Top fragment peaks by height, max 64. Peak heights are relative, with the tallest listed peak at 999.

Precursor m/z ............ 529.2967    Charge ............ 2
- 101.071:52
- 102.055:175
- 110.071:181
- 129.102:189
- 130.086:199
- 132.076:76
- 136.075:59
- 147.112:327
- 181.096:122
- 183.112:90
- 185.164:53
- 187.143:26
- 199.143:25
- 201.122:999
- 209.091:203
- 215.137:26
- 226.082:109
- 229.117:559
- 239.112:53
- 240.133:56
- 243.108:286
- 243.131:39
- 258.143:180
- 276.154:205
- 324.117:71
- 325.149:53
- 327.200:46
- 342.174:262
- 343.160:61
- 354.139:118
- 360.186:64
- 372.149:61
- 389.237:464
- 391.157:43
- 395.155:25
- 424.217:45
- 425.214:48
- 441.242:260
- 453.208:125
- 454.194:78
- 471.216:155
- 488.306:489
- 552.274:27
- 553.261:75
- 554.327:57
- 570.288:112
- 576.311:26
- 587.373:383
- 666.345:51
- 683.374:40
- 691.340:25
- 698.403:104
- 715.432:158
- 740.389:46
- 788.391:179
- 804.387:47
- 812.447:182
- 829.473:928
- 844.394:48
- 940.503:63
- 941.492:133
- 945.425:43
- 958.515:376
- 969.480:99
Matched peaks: y(1) +K at 147.112 | y(2) +E at 276.154 | y(3) +I at 389.237 | y(4) +V at 488.306 | y(5) +V at 587.373 | y(6) +Q at 715.432 | y(7) +N at 829.473 | y(8) +E at 958.515 | b(2) +VE at 229.117 | b(3) +N at 343.160 | b(4) +Q at 471.216 | b(5) +V at 570.288 | y(1)-H2O at 129.102 | y(1)-NH3 at 130.086 | y(2)-H2O at 258.143 | y(6)-NH3 at 698.403 | y(7)-NH3 at 812.447 | y(8)-H2O at 940.503 | y(8)-NH3 at 941.492 | b(3)-H2O at 325.149 | b(4)-H2O at 453.208 | b(4)-NH3 at 454.194 | b(5)-H2O at 552.274 | b(5)-NH3 at 553.261 | a(2) at 201.122 | VV internal at 199.143 | IE-CO internal at 215.137 | NQ internal at 243.108 | IE internal at 243.131 | QVV internal at 327.200 | NQV internal at 342.174 | ENQ-H2O internal at 354.139 | ENQ internal at 372.149 | NQVV internal at 441.242 | Imm-Q at 101.071 | Imm-E at 102.055
Top candidate: VENQVVIEK (confidence 0.99)
Elemental formula: C46H80N12O16
Intensity explained: 80%
Cleavages seen: 8 of 8
Protein match: Uncharacterized protein (VC_0913, Q9KTI9)
Organism: Vibrio cholerae
Order not shown by the fragments: none

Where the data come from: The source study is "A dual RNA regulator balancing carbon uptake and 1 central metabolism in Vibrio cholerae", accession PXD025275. Taxonomy: Vibrio cholerae O1 biovar El Tor str. N16961. Experimental condition: material: cell lysate immunoprecipitate; genotype: wild type with SPA-tagged vcdP over-expression plasmid; treatment: anti-FLAG pull-down; medium: LB; time: mid-log phase. The peptides result from digestion with trypsin. The instrument in this experiment was Q Exactive Plus; ions were fragmented by HCD.